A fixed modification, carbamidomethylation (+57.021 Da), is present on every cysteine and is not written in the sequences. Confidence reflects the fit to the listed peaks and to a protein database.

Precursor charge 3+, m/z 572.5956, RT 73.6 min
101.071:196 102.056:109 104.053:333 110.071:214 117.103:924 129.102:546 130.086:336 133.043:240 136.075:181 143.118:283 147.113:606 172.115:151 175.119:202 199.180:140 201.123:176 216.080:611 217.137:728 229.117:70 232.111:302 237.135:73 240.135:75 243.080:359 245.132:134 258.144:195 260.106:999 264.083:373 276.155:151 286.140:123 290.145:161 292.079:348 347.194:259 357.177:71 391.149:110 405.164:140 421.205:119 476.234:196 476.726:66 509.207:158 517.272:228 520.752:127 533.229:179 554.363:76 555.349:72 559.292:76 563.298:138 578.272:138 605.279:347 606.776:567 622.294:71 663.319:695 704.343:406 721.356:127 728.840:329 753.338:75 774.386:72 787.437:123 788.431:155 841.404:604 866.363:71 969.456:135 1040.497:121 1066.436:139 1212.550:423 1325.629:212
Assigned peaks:
y1 +K 147.11
y2 +E 276.16
y3 +A 347.19
y4 +E 476.23
y5 +E 605.28
y6 +V 704.34
y7 +H 841.40
y7^2 421.21
y8 +Q 969.46
y9 +A 1040.50
y9^2 520.75
y10^2 +D 578.27
y11 +G 1212.55
y11^2 606.78
y12 +L 1325.63
y12^2 663.32
y13^2 +M 728.84
b2 +VC 260.11
b3 +M 391.15
y1-18 129.10
y1-17 130.09
y2-18 258.14
y8-17^2 476.73
a2 232.11
VE-28 internal 201.12
ML-28 internal 217.14
VE internal 229.12
HV internal 237.14
ML internal 245.13
CM-28 internal 264.08
LGD internal 286.14
CM internal 292.08
LGDA internal 357.18
CML internal 405.16
imm Q 101.07
imm E 102.06
imm M 104.05
imm H 110.07
imm C(cam) 133.04
ID: VCMLGDAQHVEEAEK
Certainty: 99%
Molecular formula: C70H114N20O26S2
Monoisotopic mass: 1714.7655 Da
Bond coverage: 13 of 14
Neutral mass: 1714.765 Da
Order not fixed by the main ion series: V1-C2

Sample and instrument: Peptides were produced with trypsin as the protease. The spectra were recorded on Q Exactive.